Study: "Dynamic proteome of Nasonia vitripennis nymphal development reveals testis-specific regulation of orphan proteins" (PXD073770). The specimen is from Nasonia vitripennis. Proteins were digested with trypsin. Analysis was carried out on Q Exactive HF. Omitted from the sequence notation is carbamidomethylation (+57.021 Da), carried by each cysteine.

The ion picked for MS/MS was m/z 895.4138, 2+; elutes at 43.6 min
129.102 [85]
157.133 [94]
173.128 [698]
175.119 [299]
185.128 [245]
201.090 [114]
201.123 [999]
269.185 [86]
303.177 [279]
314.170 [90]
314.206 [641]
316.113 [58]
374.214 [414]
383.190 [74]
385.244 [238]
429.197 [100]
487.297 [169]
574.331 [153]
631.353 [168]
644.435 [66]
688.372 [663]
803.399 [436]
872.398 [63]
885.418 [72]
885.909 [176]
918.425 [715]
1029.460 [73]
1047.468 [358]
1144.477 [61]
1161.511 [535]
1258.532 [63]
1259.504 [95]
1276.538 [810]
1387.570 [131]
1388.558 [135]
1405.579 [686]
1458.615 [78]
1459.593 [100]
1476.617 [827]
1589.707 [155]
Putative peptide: SIIAEDNEDDGGSLAQR (confident)
Molecular formula: C71H116N22O32 | Theoretical neutral mass: 1788.8126 Da | Precursor error: +0.2 ppm | Intensity explained: 94% | Cleavages seen: 15 of 16 | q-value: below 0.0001
Peaks accounted for:
129.102 [85] = n/a
157.133 [94] = int IA-CO
173.128 [698] = a2
175.119 [299] = y1
185.128 [245] = int IA
201.090 [114] = n/a
201.123 [999] = b2
269.185 [86] = n/a
303.177 [279] = y2
314.170 [90] = int IAE
314.206 [641] = b3
316.113 [58] = int AED
374.214 [414] = y3
383.190 [74] = n/a
385.244 [238] = b4
429.197 [100] = int IAED
487.297 [169] = y4
574.331 [153] = y5
631.353 [168] = y6
644.435 [66] = n/a
688.372 [663] = y7
803.399 [436] = y8
872.398 [63] = b8
885.418 [72] = n/a
885.909 [176] = n/a
918.425 [715] = y9
1029.460 [73] = y10-H2O
1047.468 [358] = y10
1144.477 [61] = y11-NH3
1161.511 [535] = y11
1258.532 [63] = y12-H2O
1259.504 [95] = y12-NH3
1276.538 [810] = y12
1387.570 [131] = y13-H2O
1388.558 [135] = y13-NH3
1405.579 [686] = y13
1458.615 [78] = y14-H2O
1459.593 [100] = y14-NH3
1476.617 [827] = y14
1589.707 [155] = y15